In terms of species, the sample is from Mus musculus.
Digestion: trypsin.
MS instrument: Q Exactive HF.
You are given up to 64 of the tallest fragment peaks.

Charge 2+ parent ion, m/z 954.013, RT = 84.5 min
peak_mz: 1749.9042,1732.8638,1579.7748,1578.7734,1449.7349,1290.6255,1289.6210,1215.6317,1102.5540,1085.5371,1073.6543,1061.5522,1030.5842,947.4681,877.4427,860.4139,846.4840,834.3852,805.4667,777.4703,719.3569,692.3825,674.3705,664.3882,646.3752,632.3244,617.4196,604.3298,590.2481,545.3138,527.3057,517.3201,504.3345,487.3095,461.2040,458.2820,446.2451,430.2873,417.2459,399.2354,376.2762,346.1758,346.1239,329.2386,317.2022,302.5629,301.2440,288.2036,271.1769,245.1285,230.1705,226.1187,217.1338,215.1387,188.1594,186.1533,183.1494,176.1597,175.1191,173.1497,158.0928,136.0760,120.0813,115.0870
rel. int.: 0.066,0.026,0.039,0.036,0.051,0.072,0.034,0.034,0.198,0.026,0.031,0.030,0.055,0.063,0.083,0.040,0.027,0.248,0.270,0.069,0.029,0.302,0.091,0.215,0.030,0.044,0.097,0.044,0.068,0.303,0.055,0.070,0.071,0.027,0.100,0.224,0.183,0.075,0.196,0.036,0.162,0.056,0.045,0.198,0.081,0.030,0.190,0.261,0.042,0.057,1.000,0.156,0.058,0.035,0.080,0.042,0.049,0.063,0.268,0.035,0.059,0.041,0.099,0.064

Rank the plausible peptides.
  [TMT6plex]-VESFLPQPFTDEIR (99%)

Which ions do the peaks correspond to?
y1 175.1191, y2 288.2036, y3 417.2459, y7 877.4427, y9 1102.5540, y10 1215.6317, y12 1449.7349, y13 1578.7734, b1 329.2386, b2 458.2820, b3 545.3138, b4 692.3825, b5 805.4667, b7 1030.5842, y1-NH3 158.0928, y2-NH3 271.1769, y3-H2O 399.2354, y7-NH3 860.4139, y9-NH3 1085.5371, b3-H2O 527.3057, b4-H2O 674.3705, a1 301.2440, a2 430.2873, a3 517.3201, a4 664.3882, a5 777.4703, int(PF-CO) 217.1338, int(PQ) 226.1187, int(PF) 245.1285, int(TDE) 346.1239, int(PFT) 346.1758, int(PFTD) 461.2040, int(PFTDE) 590.2481, immonium F 120.0813, cleaved tag 230.1705, y13 isotope 1579.7748

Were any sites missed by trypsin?
Zero.

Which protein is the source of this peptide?
N-acylethanolamine-hydrolyzing acid amidase (Naaa, Q9D7V9), residues 92 to 105.

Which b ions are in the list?
b1, b2, b3, b4, b5 and b7.

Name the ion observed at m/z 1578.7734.
The identity of the m/z 1578.7734 peak is y13: the last 13 residues (ESFLPQPFTDEIR), charge 1+.